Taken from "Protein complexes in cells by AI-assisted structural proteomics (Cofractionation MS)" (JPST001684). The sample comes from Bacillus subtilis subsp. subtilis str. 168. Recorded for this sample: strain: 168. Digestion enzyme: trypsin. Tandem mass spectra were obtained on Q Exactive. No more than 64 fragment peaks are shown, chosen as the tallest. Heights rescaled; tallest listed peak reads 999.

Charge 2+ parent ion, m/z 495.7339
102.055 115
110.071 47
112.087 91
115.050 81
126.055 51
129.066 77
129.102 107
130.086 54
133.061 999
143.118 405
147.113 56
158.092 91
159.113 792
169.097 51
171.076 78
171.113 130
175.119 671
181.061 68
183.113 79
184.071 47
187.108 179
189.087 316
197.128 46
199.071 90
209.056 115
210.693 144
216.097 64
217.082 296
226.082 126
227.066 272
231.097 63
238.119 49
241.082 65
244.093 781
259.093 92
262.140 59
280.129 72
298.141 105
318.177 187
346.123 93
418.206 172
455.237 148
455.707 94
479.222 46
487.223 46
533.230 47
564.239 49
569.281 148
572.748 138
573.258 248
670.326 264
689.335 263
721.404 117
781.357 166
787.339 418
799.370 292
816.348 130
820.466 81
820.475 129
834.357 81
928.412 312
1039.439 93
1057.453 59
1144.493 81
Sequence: SVDRDNER
ID confidence: 98%
PTMs: none
Elemental formula: C37H63N15O17
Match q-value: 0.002
Protein match: Small ribosomal subunit protein bS1 homolog (ypfD, P38494)
Location: 243-250
Termini: one end was not made by the enzyme
Stretches of unproven order: S1-V2, N6-E7
Fragment assignments: imm. E (102.055), imm. R-NH3 (112.087), y1-NH3 (158.092), a2 (159.113), b2-H2O (169.097), y1 (175.119), b2 (187.108), y3 (418.206), p-NH3++ (487.223), y4 (533.230), b5 (573.258), y5 (689.335), y6-NH3 (787.339), b7 (816.348)